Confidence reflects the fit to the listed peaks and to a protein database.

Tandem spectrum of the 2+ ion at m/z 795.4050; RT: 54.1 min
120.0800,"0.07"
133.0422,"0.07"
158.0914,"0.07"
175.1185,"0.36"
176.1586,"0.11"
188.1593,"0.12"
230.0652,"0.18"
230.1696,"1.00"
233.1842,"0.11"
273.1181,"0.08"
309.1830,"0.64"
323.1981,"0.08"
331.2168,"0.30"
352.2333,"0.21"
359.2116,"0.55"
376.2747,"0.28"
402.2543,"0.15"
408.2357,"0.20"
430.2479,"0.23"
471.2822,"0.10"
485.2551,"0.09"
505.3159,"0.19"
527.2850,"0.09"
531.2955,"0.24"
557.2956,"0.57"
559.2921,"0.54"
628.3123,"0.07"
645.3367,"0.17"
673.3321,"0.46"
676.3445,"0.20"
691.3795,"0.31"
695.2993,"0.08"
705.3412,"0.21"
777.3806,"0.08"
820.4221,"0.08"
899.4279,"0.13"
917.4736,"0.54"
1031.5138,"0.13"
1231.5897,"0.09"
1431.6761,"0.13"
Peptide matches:
#1 [TMT6plex]-EAENPEGEEK[TMT6plex]	99%
Modifications: a TMT 6/10/11-plex tag on the N-terminus and a TMT 6/10/11-plex tag on K10
Monoisotopic mass: 1588.7986 Da
Bonds covered: 8 of 9
Protein: Hepatoma-derived growth factor (HDGF, P51858)
Position in protein: 171-180
Protein's organism: Homo sapiens
Neutral mass: 1588.795 Da
Stretches of unproven order: G7-E8
Peak assignments: 230.1696 -> tag ion, 331.2168 -> a1, 359.2116 -> b1, 376.2747 -> y1, 402.2543 -> a2, 430.2479 -> b2, 505.3159 -> y2, 531.2955 -> a3, 559.2921 -> b3, 645.3367 -> a4, 673.3321 -> b4, 691.3795 -> y4, 820.4221 -> y5, 899.4279 -> b6, 917.4736 -> y6, 1031.5138 -> y7, 1231.5897 -> y9

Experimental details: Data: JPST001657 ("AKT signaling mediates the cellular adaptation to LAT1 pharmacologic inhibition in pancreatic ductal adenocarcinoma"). Sample source (organism): Homo sapiens. The sample: strain: MIA PaCa-2; material: cells. Protease for the digest: trypsin. Acquisition was done on Q Exactive.